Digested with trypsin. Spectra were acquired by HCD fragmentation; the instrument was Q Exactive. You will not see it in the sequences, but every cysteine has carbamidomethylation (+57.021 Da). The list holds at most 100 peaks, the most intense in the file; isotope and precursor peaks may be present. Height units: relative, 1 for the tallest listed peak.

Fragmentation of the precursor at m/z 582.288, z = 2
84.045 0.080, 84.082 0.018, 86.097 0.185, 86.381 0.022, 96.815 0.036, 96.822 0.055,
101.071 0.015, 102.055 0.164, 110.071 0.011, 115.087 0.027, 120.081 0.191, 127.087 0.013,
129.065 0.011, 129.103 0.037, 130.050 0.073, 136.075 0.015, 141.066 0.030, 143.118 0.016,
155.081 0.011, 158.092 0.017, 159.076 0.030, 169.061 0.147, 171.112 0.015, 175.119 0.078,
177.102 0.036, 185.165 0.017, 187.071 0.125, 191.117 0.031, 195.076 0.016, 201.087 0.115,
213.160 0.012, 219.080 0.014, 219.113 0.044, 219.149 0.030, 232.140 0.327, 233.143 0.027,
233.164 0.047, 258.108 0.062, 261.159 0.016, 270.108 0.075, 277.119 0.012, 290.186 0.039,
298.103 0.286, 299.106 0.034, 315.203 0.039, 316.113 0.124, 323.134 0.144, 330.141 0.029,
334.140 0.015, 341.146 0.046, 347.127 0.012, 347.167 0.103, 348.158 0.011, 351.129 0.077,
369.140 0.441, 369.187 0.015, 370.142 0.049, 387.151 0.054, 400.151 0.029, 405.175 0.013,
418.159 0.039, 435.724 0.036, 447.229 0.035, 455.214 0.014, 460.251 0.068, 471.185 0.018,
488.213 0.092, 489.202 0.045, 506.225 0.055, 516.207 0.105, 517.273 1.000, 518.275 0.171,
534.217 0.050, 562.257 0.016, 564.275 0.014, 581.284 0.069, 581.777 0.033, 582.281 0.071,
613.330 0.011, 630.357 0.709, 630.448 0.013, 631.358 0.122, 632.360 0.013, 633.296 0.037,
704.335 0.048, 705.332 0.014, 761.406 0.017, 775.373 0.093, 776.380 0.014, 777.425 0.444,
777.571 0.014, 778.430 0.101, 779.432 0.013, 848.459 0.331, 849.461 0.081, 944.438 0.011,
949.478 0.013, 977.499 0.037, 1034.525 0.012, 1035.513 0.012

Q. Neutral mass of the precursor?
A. Evaluating 2 × (m/z − 1.00728) gives 1162.561 Da.

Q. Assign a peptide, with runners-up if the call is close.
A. EGEAFIGLDGR [99%]

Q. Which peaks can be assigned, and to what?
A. 84.045 is imm E-H2O | 86.097 is imm L/I | 102.055 is a1 | 120.081 is imm F | 143.118 is internal-IG-CO | 158.092 is y1-NH3 | 159.076 is a2 | 169.061 is b2-H2O | 171.112 is internal-IG | 175.119 is y1 | 187.071 is b2 | 191.117 is internal-AF-CO | 201.087 is internal-EA | 219.113 is internal-AF | 232.140 is y2 | 233.143 is y2 isotope | 233.164 is internal-FI-CO | 258.108 is internal-GEA | 261.159 is internal-FI | 298.103 is b3-H2O | 299.106 is b3-H2O isotope | 316.113 is b3 | 330.141 is y3-NH3 | 347.167 is y3 | 348.158 is internal-EAF | 369.140 is b4-H2O | 370.142 is b4-H2O isotope | 387.151 is b4 | 405.175 is internal-GEAF | 460.251 is y4 | 506.225 is a5 | 516.207 is b5-H2O | 517.273 is y5 | 518.275 is y5 isotope | 534.217 is b5 | 613.330 is y6-NH3 | 630.357 is y6 | 631.358 is y6 isotope | 632.360 is y6 2nd isotope | 777.425 is y7 | 778.430 is y7 isotope | 779.432 is y7 2nd isotope | 848.459 is y8 | 849.461 is y8 isotope | 977.499 is y9 | 1034.525 is y10

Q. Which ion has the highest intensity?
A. The ion at m/z 517.273 is y5, corresponding to the last 5 residues (GLDGR), charge 1+.

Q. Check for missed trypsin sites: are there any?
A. The peptide contains none.

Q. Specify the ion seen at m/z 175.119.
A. The ion observed at m/z 175.119 is y1. It represents the last residue (R), charge 1+.